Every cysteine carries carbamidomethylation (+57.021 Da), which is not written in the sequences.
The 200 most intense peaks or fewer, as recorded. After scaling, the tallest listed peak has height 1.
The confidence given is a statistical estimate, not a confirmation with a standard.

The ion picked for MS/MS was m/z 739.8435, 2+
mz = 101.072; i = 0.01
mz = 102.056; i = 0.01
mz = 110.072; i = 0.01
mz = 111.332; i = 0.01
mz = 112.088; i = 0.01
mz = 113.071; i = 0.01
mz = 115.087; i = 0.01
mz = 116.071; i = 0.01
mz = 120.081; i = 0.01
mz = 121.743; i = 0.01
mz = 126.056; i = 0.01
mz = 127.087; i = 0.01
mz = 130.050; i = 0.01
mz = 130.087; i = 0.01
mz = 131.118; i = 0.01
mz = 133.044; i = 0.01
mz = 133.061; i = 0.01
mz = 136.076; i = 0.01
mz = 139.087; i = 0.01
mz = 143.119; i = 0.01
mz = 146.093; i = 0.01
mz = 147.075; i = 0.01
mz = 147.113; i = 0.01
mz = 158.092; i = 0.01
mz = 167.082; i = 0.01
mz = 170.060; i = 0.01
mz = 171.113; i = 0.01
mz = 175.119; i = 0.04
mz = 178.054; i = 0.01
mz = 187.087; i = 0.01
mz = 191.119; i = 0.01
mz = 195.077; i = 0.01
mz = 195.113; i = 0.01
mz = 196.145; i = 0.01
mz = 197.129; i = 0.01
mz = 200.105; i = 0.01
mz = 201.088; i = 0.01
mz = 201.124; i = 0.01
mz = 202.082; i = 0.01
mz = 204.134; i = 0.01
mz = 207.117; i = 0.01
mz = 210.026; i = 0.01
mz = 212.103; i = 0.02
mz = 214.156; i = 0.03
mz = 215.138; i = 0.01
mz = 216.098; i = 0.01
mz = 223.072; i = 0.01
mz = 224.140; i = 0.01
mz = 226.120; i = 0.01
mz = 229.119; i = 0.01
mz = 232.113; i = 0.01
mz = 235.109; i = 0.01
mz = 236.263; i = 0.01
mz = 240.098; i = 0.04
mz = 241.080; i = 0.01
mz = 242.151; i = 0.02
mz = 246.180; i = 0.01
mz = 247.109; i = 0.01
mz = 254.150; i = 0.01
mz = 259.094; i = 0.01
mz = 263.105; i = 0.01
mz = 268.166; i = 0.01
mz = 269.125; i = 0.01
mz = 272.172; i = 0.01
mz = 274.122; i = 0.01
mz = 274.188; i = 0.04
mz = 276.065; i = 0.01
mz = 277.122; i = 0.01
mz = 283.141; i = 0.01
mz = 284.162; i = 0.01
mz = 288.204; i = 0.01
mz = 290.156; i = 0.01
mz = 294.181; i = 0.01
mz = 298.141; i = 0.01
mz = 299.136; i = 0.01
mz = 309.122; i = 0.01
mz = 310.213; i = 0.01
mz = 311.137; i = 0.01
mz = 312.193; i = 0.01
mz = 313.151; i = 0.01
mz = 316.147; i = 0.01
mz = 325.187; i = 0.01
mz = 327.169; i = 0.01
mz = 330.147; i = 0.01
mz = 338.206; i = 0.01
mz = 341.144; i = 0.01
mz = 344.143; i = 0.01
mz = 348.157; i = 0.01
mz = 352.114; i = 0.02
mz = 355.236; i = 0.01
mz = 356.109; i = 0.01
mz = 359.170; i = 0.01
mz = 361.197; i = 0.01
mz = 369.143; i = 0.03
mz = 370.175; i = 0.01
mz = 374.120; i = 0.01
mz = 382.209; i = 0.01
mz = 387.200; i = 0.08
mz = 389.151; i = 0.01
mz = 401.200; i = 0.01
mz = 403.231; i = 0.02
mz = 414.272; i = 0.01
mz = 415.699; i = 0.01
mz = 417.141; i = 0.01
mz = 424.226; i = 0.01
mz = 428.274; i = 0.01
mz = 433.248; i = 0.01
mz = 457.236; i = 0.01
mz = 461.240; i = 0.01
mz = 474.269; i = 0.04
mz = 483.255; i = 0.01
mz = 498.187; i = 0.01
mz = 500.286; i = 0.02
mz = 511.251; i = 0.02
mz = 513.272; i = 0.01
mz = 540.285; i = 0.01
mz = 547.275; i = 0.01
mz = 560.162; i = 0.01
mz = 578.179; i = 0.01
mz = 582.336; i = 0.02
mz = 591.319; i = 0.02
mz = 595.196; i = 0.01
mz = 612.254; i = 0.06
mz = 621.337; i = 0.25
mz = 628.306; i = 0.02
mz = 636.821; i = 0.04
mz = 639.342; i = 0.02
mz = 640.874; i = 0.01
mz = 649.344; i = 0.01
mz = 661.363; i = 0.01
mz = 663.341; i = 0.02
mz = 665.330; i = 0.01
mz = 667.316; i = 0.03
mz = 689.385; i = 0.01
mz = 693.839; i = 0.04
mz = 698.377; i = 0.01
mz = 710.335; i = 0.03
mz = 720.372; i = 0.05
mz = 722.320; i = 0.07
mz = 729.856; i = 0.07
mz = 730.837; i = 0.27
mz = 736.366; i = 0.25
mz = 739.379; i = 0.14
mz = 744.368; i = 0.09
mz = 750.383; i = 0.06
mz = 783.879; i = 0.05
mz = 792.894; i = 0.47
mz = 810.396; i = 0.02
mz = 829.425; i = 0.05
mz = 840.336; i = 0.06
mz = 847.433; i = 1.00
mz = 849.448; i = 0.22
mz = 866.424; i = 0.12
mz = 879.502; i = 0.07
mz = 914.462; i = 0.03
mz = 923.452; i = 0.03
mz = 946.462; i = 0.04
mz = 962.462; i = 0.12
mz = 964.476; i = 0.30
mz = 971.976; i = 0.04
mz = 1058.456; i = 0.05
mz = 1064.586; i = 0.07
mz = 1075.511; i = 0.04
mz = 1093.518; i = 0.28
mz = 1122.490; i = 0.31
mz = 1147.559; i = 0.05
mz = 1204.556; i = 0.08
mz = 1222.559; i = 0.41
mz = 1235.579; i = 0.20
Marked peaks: y1 +R at 175.119; y2 +V at 274.188; y3 +E at 403.231; y4 +A at 474.269; y5 +F at 621.337; y6 +D at 736.366; y7 +L at 849.448; y8 +D at 964.476; y9 +E at 1093.518; y10 +E at 1222.559; y1-NH3 at 158.092; y8-H2O at 946.462; y9-H2O at 1075.511; y10-H2O at 1204.556; b2-NH3 at 240.098; b3-NH3 at 369.143; b4-NH3 at 498.187; b7-H2O at 840.336; a1 at 101.072; precursor-H2O++ at 730.837; int(AE) at 201.088; int(DL-CO) at 201.124; int(DL) at 229.119; int(DF-CO) at 235.109; int(EE) at 259.094; int(DF) at 263.105; int(FAE-H2O) at 330.147; int(FAE) at 348.157; int(EED-H2O) at 356.109; int(EED) at 374.120; imm(E) at 102.056; imm(R-NH3) at 112.088; imm(F) at 120.081
Call: QQEEDLDFAEVR - near certain
Matched intensity: 37%
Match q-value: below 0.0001
Protein's organism: Toxoplasma gondii
Neutral mass: 1477.672 Da
Order not fixed by the main ion series: none

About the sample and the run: Species in the dataset: Homo sapiens and Toxoplasma gondii RH. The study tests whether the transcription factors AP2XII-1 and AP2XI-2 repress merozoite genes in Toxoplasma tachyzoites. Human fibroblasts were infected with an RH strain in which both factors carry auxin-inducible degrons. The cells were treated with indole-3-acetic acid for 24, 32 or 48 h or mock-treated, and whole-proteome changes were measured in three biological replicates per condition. Recorded for this sample: strain: RH AP2XII-1 mAID / AP2XI-2 mAID; material: infected human foreskin fibroblast cells; genotype: AP2XII-1 and AP2XI-2 conditional double knockdown (auxin-inducible degron); treatment: indole-3-acetic acid (AP2 depletion); time: 48 h; medium: DMEM with 10% fetal bovine serum. Enzyme used for proteolysis: trypsin. Instrument for these spectra: Q Exactive HF.